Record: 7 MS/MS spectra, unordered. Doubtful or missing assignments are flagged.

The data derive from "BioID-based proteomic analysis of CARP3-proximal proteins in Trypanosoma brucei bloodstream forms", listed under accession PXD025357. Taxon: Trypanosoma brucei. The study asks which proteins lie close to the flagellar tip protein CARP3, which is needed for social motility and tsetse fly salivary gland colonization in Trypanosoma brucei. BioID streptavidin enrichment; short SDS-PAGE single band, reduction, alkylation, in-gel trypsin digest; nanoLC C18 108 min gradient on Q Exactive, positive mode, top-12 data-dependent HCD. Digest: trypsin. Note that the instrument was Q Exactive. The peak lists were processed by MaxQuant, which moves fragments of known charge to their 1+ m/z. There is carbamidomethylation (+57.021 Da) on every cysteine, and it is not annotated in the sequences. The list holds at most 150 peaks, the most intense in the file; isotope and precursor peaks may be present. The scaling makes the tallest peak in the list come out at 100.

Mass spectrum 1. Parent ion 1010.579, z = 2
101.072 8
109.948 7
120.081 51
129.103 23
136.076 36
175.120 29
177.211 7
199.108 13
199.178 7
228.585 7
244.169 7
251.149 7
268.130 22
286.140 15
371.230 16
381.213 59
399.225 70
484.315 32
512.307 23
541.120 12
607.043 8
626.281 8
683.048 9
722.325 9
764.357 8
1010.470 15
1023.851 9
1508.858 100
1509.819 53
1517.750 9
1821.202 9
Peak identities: 129.103 = y_1-H2O, 199.108 = int PT, 251.149 = int LH, 268.130 = b_3-H2O, 286.140 = b_3, 371.230 = a_4, 381.213 = b_4-H2O, 399.225 = b_4, 484.315 = a_5, 512.307 = b_5, 1508.858 = y_14
Top hit: SPTLIPEAVAVSLLHTMLK
Posterior probability: 60%
Precursor neutral mass: 2019.143 Da

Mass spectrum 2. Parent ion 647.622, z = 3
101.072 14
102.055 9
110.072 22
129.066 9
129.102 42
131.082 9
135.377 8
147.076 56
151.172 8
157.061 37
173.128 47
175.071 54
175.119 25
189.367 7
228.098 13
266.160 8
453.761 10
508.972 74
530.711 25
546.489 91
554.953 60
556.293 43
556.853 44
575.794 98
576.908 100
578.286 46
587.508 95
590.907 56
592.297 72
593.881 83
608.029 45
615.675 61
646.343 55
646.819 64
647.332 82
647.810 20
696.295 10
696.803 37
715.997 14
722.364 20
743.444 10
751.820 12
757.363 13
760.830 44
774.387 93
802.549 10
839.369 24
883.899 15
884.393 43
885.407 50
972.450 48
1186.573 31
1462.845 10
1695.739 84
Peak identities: 101.072 = imm. Q, 110.072 = imm. H, 147.076 = a_2, 157.061 = b_2-H2O, 175.071 = b_2, 175.119 = y_1, 228.098 = b_3-H2O, 696.295 = y_11-H2O(2+), 696.803 = y_11-NH3(2+), 722.364 = y_5, 760.830 = y_12-NH3(2+), 839.369 = y_14-H2O(2+), 883.899 = y_15(2+), 885.407 = y_6, 972.450 = y_7, 1695.739 = y_14
Top hit: SSAGTQQGDHSYYQQQR
Posterior probability: 90%
Cleavages seen: 6 of 16; Precursor neutral mass: 1939.844 Da

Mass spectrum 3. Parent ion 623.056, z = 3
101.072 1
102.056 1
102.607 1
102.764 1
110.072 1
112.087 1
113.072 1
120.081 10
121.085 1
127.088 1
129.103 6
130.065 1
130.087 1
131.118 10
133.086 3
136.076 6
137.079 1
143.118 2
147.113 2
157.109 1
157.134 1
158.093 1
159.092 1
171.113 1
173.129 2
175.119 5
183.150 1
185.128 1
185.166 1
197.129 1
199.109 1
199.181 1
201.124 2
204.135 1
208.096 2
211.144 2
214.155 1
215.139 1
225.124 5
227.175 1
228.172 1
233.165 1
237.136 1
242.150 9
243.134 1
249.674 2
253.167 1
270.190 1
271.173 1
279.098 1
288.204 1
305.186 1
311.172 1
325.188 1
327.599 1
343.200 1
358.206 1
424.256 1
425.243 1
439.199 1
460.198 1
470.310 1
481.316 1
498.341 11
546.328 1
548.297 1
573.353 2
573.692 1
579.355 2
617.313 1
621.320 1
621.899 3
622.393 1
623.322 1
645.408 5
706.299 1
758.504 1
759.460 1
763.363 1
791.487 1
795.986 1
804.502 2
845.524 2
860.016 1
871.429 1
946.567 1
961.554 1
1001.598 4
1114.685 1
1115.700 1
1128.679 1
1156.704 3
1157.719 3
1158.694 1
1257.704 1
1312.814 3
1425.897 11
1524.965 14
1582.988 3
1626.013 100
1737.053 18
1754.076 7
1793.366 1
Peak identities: 101.072 = imm. Q, 112.087 = imm. R-NH3, 120.081 = imm. F, 121.085 = imm. F M+1, 157.109 = y_1-H2O, 158.093 = y_1-NH3, 173.129 = int TV-CO, 175.119 = y_1, 183.150 = int PL-CO, 197.129 = int LT-H2O, 199.181 = int LL-CO, 201.124 = int TV, 211.144 = int PL, 214.155 = a_2, 215.139 = int LT, 225.124 = b_2-NH3, 227.175 = int LL, 242.150 = b_2, 249.674 = y_4(2+), 288.204 = y_2, 325.188 = b_3-H2O, 343.200 = b_3, 424.256 = b_4-H2O, 425.243 = b_4-NH3, 470.310 = int TVLR, 481.316 = y_4-NH3, 498.341 = y_4, 546.328 = b_10-H2O(2+), 645.408 = y_5, 804.502 = y_14-H2O(2+), 845.524 = y_7, 946.567 = y_8, 1156.704 = y_10, 1312.814 = y_11, 1425.897 = y_12, 1524.965 = y_13, 1626.013 = y_14, 1737.053 = y_15-NH3, 1754.076 = y_15
Top hit: LQTVLRPLTSLFPLLR
Posterior probability: 99%
Cleavages seen: 12 of 15; Precursor neutral mass: 1866.146 Da

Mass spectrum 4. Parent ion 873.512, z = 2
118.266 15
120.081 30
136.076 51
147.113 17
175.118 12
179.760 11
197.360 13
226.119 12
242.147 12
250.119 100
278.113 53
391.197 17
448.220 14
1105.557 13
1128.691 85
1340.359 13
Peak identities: 136.076 = imm. Y, 147.113 = y_1, 250.119 = a_2, 278.113 = b_2, 391.197 = b_3, 448.220 = b_4, 1128.691 = y_11
Top hit: NYIGAVGLQAVTSLLVK
Posterior probability: 90%
Cleavages seen: 5 of 16; Precursor neutral mass: 1745.009 Da

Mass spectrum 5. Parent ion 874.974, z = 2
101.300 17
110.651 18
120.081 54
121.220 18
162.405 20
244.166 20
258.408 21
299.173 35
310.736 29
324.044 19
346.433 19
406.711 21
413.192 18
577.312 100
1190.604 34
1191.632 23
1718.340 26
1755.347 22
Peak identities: 120.081 = imm. F, 299.173 = b_3, 577.312 = y_4, 1190.604 = y_10
Top hit: IANFLSLDALNPFWK
Posterior probability: 60%
Precursor neutral mass: 1747.933 Da

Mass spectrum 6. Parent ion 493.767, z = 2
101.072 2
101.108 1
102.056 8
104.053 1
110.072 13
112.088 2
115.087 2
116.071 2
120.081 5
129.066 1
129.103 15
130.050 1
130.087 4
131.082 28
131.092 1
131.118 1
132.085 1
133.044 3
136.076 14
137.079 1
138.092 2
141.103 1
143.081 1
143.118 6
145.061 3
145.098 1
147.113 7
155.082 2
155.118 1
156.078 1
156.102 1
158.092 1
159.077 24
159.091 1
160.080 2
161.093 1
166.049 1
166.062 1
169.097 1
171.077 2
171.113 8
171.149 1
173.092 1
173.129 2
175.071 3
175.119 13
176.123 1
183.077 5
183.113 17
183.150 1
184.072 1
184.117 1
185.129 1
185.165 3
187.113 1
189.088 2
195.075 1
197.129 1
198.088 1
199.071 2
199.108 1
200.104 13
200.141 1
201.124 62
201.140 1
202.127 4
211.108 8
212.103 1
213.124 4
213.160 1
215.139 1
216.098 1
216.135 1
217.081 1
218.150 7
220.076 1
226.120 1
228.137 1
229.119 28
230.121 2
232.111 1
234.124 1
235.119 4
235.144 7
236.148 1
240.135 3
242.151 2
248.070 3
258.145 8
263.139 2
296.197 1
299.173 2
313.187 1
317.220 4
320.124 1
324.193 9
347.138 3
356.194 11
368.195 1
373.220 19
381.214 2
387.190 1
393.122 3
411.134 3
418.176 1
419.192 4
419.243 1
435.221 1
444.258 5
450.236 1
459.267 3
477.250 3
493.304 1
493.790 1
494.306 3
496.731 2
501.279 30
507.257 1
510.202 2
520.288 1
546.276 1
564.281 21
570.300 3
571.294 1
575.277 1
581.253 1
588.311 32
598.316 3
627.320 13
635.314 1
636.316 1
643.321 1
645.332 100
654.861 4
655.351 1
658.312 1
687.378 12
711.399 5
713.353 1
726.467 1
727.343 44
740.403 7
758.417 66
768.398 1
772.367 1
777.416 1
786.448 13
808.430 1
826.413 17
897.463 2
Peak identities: 101.072 = int GA-CO, 102.056 = a_1, 112.088 = imm. R-NH3, 129.066 = int GA, 141.103 = int AP-CO, 143.118 = int LG-CO, 145.061 = int GS, 158.092 = y_1-NH3, 169.097 = int AP, 171.113 = int LG, 175.119 = y_1, 176.123 = y_1 M+1, 185.165 = int VL-CO, 198.088 = int SGA-H2O, 199.108 = int PT, 201.124 = a_2, 202.127 = a_2 M+1, 211.108 = b_2-H2O, 213.160 = int VL, 216.098 = int SGA, 226.120 = int GAP, 229.119 = b_2, 230.121 = b_2 M+1, 240.135 = int LGS-H2O, 258.145 = int LGS, 324.193 = b_3-H2O, 356.194 = y_3-NH3, 373.220 = y_3, 381.214 = b_4-H2O, 444.258 = y_4, 501.279 = y_5, 570.300 = y_6-H2O, 588.311 = y_6, 627.320 = y_7-H2O, 645.332 = y_7, 740.403 = y_8-H2O, 758.417 = y_8
Top hit: EVLGSGAPTR
Posterior probability: 99%
Cleavages seen: 7 of 9; Precursor neutral mass: 985.519 Da

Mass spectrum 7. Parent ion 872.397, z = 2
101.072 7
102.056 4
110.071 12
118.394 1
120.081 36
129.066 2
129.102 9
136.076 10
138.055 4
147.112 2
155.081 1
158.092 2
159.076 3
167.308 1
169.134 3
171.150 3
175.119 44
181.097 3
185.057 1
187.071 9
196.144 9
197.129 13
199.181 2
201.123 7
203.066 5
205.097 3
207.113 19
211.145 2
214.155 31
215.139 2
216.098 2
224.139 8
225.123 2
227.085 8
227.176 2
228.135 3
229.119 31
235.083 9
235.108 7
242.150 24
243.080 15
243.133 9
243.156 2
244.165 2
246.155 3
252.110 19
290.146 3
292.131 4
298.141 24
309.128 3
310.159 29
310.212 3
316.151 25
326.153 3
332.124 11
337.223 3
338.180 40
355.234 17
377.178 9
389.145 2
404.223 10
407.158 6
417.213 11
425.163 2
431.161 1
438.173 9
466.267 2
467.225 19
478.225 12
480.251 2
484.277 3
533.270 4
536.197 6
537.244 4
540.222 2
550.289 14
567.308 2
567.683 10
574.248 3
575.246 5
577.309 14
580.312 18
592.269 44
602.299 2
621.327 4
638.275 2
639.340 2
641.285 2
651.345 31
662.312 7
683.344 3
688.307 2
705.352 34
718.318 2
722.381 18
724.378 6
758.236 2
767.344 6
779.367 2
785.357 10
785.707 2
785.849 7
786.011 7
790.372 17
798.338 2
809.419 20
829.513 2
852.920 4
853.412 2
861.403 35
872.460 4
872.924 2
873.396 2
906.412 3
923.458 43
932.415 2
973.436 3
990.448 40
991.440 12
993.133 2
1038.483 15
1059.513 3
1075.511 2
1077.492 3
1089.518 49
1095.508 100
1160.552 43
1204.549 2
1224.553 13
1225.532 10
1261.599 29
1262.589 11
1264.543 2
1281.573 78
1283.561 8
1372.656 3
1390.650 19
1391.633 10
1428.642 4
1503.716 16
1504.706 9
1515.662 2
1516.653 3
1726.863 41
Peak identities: 102.056 = imm. E, 120.081 = imm. F, 136.076 = imm. Y, 158.092 = y_1-NH3, 159.076 = int SA, 175.119 = y_1, 185.057 = int DS-H2O, 187.071 = int GE, 201.123 = a_2, 203.066 = int DS, 205.097 = int FG, 207.113 = int SF-CO, 215.139 = int LE-CO, 225.123 = int LE-H2O, 229.119 = b_2, 235.108 = int SF, 243.133 = int LE, 292.131 = int SFG, 298.141 = b_3-H2O, 316.151 = b_3, 338.180 = y_2, 407.158 = int DSFG, 467.225 = y_3, 580.312 = y_4, 641.285 = y_12(2+), 651.345 = y_5, 705.352 = y_6-NH3, 722.381 = y_6, 809.419 = y_7, 923.458 = y_8, 1038.483 = y_9, 1077.492 = y_10-H2O, 1095.508 = y_10, 1224.553 = y_11, 1264.543 = y_12-NH3, 1281.573 = y_12, 1428.642 = y_13, 1515.662 = y_14, 1516.653 = y_14 M+1
Top hit: IDSFGEGDNSAALEYR
Posterior probability: 99%
Cleavages seen: 14 of 15; Precursor neutral mass: 1742.779 Da